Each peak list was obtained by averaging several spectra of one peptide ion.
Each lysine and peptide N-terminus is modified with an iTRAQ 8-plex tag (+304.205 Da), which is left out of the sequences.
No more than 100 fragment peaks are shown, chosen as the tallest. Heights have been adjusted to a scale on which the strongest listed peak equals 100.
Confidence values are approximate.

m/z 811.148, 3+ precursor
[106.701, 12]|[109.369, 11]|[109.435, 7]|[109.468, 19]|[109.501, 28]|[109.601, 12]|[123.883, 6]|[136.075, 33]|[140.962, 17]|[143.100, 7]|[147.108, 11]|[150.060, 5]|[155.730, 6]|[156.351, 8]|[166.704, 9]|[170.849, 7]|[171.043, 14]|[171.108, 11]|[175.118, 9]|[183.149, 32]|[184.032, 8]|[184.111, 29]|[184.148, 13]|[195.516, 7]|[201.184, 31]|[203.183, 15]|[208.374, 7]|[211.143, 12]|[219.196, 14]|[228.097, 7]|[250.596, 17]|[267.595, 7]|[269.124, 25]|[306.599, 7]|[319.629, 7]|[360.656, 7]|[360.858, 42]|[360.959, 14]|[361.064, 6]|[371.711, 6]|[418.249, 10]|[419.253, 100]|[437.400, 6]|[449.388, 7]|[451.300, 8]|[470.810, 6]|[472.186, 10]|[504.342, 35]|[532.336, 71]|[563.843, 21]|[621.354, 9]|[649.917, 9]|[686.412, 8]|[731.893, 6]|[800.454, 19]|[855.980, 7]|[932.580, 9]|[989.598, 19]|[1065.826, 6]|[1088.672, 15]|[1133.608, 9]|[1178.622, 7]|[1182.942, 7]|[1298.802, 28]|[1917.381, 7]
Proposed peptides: {"NIPGNYGLPIVGPIKDR": 0.99}
PTMs: only the fixed ones
Intensity explained: 39%
Backbone bonds with an ion: 9 of 16
Stretches of unproven order: P3-G4, Y6-L8, P9-I10, P13-D16
Ion assignments:
136.075 Y immonium
175.118 y1
269.124 internal PGN
419.253 b1
504.342 a2
532.336 b2
686.412 b4
800.454 b5
932.580 y5
989.598 y6
1088.672 y7
1133.608 b8
1298.802 y9

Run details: The analysed material came from Arabidopsis thaliana. Fragmentation: HCD.